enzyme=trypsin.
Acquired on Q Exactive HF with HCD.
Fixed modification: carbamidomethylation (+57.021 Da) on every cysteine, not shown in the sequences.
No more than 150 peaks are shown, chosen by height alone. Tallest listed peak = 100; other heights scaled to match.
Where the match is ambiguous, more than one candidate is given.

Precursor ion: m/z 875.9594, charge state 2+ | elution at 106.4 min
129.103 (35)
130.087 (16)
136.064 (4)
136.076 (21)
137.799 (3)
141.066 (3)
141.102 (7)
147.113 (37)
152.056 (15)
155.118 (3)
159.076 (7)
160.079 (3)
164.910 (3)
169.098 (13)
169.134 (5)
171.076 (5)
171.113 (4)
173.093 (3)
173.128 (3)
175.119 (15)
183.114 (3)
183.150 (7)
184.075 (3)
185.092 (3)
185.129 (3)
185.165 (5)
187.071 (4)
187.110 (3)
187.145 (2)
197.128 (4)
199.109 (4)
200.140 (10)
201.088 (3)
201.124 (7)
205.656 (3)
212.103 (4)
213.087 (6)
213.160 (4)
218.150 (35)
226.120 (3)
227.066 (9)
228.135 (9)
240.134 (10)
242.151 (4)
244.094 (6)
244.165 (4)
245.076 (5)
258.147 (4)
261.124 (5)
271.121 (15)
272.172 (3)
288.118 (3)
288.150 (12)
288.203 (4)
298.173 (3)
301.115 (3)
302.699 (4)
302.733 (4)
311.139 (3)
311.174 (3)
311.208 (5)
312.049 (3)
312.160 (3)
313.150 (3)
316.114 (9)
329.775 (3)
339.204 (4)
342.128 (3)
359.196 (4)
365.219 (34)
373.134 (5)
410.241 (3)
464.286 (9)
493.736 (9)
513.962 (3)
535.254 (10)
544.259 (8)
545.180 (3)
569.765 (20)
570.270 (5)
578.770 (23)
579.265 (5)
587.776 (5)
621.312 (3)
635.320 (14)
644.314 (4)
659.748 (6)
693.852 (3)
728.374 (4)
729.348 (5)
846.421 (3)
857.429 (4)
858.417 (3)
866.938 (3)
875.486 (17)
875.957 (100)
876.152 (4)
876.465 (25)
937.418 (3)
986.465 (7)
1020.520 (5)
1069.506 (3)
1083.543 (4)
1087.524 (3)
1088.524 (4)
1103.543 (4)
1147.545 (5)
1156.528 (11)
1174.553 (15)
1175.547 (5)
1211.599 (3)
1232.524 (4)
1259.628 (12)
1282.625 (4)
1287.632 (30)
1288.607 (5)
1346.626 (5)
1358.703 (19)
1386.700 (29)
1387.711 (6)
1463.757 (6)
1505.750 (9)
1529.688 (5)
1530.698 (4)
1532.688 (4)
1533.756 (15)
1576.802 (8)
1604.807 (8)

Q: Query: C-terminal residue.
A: Lysine, written K.

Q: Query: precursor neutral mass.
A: Computed: 1749.904 Da. Method: (m/z − 1.00728) × 2.

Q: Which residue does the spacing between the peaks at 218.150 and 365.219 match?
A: Observed difference: 147.069. Matching residue: phenylalanine (F). Residue mass: 147.068.

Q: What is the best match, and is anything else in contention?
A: MRPLTEEETSLVFAK
Confidence: 99%
Next best: nothing close

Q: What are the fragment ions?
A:
875.96  p++
147.11  y1
218.15  y2
129.10  y1-H2O
365.22  y3
1287.63  b11
1386.70  b12
876.47  p++ 13C
578.77  b10-H2O++
1358.70  a12
130.09  y1-NH3
1533.76  b13
271.12  b2-NH3
1174.55  b10
635.32  b11-H2O++
288.15  b2
1259.63  a11
1156.53  b10-H2O
200.14  y2-H2O
535.25  b9-H2O++
464.29  y4
493.74  b8++
1576.80  a14
1604.81  b14
544.26  b9++
986.47  b8
201.12  y2-NH3
1387.71  b12 13C
1463.76  y13
579.27  b10-NH3++
1175.55  b10 13C
185.17  internal-LV-CO
587.78  b10++
857.43  b7
644.31  b11++
728.37  b6
213.16  internal-LV
693.85  b12++
1087.52  b9
1069.51  b9-H2O

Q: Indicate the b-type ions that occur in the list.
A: b2, b6, b7, b8, b9, b10, b11, b12, b13 and b14.

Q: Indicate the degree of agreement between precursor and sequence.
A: With a calculated m/z of 875.9558, the error comes to +4.1 ppm.

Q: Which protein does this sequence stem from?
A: 60S ribosome subunit biogenesis protein NIP7 homolog (C43E11.9, P91154, Caenorhabditis elegans), residues 1 to 15.

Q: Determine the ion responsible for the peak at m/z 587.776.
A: The peak at m/z 587.776 is the ion b10++, which here means the first 10 residues (MRPLTEEETS), charge 2+.